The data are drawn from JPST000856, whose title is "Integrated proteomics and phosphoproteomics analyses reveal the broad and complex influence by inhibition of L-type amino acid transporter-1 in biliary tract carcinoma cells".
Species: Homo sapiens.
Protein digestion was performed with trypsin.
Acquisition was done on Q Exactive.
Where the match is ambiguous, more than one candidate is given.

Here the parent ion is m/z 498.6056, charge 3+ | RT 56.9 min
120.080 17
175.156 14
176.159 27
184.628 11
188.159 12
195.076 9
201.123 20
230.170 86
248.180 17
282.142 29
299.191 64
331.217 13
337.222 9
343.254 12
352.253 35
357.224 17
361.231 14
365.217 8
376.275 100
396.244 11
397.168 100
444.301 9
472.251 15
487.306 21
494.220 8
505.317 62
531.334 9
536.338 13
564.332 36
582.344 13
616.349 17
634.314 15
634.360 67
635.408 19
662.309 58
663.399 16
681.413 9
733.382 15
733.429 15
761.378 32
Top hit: [+229.1629]-S[+79.9663]PPAVVEEK[+229.1629] - very high
Chemical formula: C58[13C]8H111N12[15N]2O22P
Intensity explained: 62%
Source protein: Zinc finger protein 618 (ZNF618, Q5T7W0)
Taxon: Homo sapiens
Precursor neutral mass: 1492.795 Da
Stretches of unproven order: P3-A4
Assigned peaks: 376.28 -> y1 | 505.32 -> y2 | 634.36 -> y3 | 733.43 -> y4 | 397.17 -> b1 | 494.22 -> b2 | 662.31 -> b4 | 761.38 -> b5 | 487.31 -> y2-H2O | 616.35 -> y3-H2O | 396.24 -> b2-H3PO4 | 564.33 -> b4-H3PO4 | 663.40 -> b5-H3PO4 | 634.31 -> a4 | 733.38 -> a5 | 365.22 -> internal PPAV | 230.17 -> cleaved tag